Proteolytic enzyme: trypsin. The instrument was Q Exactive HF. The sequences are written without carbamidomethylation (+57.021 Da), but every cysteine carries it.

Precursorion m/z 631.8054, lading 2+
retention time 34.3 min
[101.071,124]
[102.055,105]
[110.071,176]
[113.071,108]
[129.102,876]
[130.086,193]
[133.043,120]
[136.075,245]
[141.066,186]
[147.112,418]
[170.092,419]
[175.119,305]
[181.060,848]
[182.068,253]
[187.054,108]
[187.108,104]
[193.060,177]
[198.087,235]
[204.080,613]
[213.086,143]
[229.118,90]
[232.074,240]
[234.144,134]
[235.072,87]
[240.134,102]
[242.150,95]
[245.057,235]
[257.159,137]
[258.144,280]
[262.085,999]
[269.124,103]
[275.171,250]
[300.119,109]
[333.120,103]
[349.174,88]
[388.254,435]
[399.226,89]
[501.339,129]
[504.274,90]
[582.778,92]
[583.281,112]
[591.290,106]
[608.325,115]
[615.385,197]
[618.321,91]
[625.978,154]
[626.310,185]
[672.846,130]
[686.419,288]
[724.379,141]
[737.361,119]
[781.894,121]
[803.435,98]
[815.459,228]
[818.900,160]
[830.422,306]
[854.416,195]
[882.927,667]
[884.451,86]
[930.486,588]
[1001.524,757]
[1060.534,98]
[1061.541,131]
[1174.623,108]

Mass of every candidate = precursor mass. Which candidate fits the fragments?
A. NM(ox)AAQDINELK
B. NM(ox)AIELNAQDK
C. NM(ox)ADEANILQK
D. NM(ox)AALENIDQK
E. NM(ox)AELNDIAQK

Candidate C, NM(ox)ADEANILQK. Matched ions (b and y): 5 for A, 5 for B, 11 for C, 6 for D and 6 for E.

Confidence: 0.99
Assignments: immonium Q (101.071); immonium E (102.055); y1-18 (129.102); y1-17 (130.086); y1 (147.112); b2-64 (198.087); b2-17 (245.057); y2-18 (257.159); y2-17 (258.144); b2 (262.085); b3-64 (269.124); y2 (275.171); b3 (333.120); y3 (388.254); y7-18(2+) (399.226); y4 (501.339); y5 (615.385); y6 (686.419); y7 (815.459); y8 (930.486); y9 (1001.524)
Likely interfering peptide: CAPDSSVIEQGKNESLR (3+, m/z 630.64): y1 (175.119); b2 (232.074); y4 (504.274); y5 (618.321); y7 (803.435); y9 (1060.534)